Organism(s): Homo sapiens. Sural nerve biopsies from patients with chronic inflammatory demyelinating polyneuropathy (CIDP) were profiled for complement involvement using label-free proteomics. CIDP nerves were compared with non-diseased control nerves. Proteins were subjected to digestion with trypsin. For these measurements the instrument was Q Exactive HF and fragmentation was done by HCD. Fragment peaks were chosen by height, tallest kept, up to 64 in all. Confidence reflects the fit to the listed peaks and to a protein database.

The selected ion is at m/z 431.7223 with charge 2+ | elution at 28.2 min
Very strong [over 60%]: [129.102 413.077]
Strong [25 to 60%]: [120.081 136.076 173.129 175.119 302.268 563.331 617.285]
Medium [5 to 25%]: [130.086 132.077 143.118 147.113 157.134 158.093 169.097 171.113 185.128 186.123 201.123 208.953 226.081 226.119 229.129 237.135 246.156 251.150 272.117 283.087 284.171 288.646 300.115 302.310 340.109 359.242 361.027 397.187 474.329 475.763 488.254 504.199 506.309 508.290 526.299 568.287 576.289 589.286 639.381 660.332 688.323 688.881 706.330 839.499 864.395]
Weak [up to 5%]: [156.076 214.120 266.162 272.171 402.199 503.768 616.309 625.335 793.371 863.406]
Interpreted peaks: 175.119 y1 +R | 246.156 y2 +A | 359.242 y3 +L | 506.309 y4 +F | 563.331 y5 +G | 300.115 b2 +C[Pyro-carbamidomethyl]R | 504.199 b4 +GF | 617.285 b5 +L | 688.323 b6 +A | 158.093 y1-17 | 229.129 y2-17 | 283.087 b2-17 | 340.109 b3-17 | 272.117 a2 | 660.332 a6 | 120.081 F immonium
Peptide candidates:
* C[Pyro-carbamidomethyl]RGFLAR: 75%